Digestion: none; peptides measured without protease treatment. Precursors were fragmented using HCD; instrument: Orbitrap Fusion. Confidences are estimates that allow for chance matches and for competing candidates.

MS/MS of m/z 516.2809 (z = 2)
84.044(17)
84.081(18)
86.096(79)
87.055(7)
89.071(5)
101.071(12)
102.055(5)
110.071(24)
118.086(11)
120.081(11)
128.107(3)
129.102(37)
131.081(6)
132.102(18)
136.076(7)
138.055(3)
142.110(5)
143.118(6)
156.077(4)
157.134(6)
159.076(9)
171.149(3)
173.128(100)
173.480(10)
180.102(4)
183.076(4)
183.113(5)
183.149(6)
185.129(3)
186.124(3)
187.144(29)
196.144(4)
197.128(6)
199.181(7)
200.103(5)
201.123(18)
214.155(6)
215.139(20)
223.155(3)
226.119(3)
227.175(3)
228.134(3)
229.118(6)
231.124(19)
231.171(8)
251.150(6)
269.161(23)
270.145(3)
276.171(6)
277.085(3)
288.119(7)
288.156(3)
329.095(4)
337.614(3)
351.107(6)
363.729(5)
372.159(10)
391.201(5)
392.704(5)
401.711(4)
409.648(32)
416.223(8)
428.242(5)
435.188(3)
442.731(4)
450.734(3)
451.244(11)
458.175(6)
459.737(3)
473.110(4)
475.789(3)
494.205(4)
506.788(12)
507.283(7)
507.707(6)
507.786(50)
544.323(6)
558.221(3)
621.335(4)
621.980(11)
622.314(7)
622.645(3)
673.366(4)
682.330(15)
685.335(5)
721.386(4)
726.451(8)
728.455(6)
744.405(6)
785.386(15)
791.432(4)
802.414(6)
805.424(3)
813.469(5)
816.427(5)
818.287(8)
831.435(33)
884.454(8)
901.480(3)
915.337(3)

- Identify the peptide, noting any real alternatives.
  #1 SLSAEFKHL: 99%

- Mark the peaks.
  immonium E-H2O 84.04, immonium K-NH3 84.08, immonium L/I 86.10, immonium E 102.06, immonium H 110.07, immonium F 120.08, y1 132.10, a2 173.13, b2-H2O 183.11, b2 201.12, y2-H2O 251.15, y2 269.16, b3-H2O 270.15, SAE internal 288.12, b3 288.16, y7^2+ 416.22, SAEF internal 435.19, b8^2+ 450.73, y4 544.32, y5 673.37, y6 744.41, y7 831.44

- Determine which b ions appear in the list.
  b2, b3 and b8.

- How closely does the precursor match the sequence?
  The error is +2.4 ppm, given a calculated m/z of 516.2796.

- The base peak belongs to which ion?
  That peak, m/z 173.128, is a2: the first 2 residues (SL), charge 1+, minus CO.

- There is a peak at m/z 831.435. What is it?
  The ion y7 accounts for m/z 831.435: the last 7 residues (SAEFKHL), charge 1+.